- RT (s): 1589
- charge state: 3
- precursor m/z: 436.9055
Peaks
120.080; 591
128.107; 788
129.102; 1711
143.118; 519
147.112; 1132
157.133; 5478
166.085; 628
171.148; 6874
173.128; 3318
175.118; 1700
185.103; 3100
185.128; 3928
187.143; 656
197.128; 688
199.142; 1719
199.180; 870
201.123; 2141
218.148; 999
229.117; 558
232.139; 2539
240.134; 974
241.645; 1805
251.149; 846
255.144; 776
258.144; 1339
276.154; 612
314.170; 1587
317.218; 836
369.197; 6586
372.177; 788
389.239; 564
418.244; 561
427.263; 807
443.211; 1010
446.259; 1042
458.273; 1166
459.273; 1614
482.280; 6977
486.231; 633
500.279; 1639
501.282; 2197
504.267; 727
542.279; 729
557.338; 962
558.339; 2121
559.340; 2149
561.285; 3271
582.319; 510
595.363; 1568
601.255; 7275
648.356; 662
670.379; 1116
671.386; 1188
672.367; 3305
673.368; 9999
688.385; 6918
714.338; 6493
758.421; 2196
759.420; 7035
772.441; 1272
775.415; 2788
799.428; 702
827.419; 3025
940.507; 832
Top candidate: ERAEDLLLHGR
Chance of being right: 0.98
Mods: none | Bond coverage: 7 of 10 | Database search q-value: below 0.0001 | From protein: NCK (Non-Catalytic region of tyrosine Kinase) adaptor protein family (nck-1, Q95PX0) | Location: 311-321 | Neutral mass: 1307.695 Da | Residues whose order the peaks leave open: E1-E4
Ions assigned: 175.12 y1; 232.14 y2; 369.20 y3; 185.10 y3^2; 482.28 y4; 241.65 y4^2; 595.36 y5; 486.23 b4; 601.26 b5; 714.34 b6; 827.42 b7; 940.51 b8; 799.43 a7

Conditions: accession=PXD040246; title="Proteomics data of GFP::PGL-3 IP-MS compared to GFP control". The origin of the sample is Caenorhabditis elegans. Conditions of this sample: material: embryos; treatment: heat stress (26 °C); extract: GFP-Trap immunoprecipitation. The enzyme used for digestion was trypsin. Instrument: Orbitrap Exploris 480, HCD.